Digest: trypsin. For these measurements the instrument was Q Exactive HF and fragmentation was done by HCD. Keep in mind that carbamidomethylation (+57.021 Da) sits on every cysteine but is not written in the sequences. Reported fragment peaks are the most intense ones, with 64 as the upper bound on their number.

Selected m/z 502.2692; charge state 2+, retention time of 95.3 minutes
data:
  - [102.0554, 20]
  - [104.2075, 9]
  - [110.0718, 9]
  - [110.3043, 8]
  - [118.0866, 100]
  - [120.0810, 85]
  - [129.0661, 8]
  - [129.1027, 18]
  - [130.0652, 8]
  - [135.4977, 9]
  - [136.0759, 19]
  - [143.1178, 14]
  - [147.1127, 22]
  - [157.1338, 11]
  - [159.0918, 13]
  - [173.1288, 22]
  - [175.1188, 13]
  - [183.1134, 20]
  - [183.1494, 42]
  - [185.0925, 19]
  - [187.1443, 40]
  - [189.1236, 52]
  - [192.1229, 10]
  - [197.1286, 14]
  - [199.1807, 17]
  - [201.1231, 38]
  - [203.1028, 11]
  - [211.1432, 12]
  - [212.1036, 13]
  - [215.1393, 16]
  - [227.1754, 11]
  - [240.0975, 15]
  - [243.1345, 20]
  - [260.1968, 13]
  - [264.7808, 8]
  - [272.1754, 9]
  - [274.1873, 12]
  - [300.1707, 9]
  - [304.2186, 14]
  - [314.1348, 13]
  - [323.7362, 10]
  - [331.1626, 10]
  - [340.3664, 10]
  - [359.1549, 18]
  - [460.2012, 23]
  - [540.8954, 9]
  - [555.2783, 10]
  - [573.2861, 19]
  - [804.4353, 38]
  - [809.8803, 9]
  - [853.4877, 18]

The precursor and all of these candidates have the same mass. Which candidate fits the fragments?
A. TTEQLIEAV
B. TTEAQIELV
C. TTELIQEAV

Answer: A

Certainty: 99%
Annotated peaks:
y(1)	118.0866
y(2)	189.1236
b(2)	203.1028
b(4)	460.2012
b(5)	573.2861
b(2)-H2O	185.0925
b(3)-H2O	314.1348
b(5)-H2O	555.2783
internal TEQ	359.1549
E immonium	102.0554